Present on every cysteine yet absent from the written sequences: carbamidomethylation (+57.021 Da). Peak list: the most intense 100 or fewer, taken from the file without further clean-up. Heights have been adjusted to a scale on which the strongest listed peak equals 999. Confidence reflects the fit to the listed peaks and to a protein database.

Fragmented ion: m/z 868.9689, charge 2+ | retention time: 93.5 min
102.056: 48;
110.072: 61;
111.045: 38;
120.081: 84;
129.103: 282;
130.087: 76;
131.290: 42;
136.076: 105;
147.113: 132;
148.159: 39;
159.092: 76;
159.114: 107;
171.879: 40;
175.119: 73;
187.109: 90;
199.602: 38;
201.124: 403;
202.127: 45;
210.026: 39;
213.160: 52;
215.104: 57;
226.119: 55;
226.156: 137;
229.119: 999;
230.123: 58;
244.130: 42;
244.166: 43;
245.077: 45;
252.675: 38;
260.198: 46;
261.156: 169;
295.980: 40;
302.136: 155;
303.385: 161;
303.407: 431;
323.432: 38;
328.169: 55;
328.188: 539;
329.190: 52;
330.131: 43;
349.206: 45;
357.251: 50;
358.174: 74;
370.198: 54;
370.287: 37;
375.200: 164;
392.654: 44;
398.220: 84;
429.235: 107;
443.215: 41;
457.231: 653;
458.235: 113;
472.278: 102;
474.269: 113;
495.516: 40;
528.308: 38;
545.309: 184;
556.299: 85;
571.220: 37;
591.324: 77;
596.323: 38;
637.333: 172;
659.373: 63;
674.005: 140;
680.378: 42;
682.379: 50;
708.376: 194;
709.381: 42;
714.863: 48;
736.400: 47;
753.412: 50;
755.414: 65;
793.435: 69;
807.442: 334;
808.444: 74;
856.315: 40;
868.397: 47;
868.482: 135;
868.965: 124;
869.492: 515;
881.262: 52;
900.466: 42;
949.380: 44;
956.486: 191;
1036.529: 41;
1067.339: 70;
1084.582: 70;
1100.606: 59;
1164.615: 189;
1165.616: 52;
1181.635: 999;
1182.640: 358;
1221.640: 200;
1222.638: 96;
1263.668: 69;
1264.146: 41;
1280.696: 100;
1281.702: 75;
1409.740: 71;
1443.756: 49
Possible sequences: {"DIVEVPKGYVYVNNK": 0.99}
Elemental formula: C80H125N19O24
Calculated mass: 1735.9145 Da
Matched intensity: 61%
Bonds covered: 12 of 14
Measured neutral mass: 1735.923 Da
Peak labels: 147.113 y1, 261.156 y2, 375.200 y3, 474.269 y4, 637.333 y5, 736.400 y6, 956.486 y8, 1084.582 y9, 1181.635 y10, 591.324 y10++, 1280.696 y11, 1409.740 y12, 229.119 b2, 328.188 b3, 457.231 b4, 556.299 b5, 1100.606 b10, 1263.668 b11, 129.103 y1-H2O, 130.087 y1-NH3, 244.130 y2-NH3, 358.174 y3-NH3, 1164.615 y10-NH3, 201.124 a2, 429.235 a4, 528.308 a5, 868.965 precursor++, 213.160 IV internal, 226.156 PK internal, 545.309 PKGYV internal, 708.376 PKGYVY internal, 102.056 immonium E, 136.076 immonium Y, 202.127 a2 isotope, 230.123 b2 isotope, 329.190 b3 isotope, 458.235 b4 isotope, 709.381 PKGYVY internal isotope, 1165.616 y10-NH3 isotope, 1182.640 y10 isotope, 1281.702 y11 isotope

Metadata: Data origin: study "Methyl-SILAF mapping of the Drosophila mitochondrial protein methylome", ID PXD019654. The material is from Drosophila melanogaster. The peptides come from proteins digested with trypsin. Fragmented by HCD.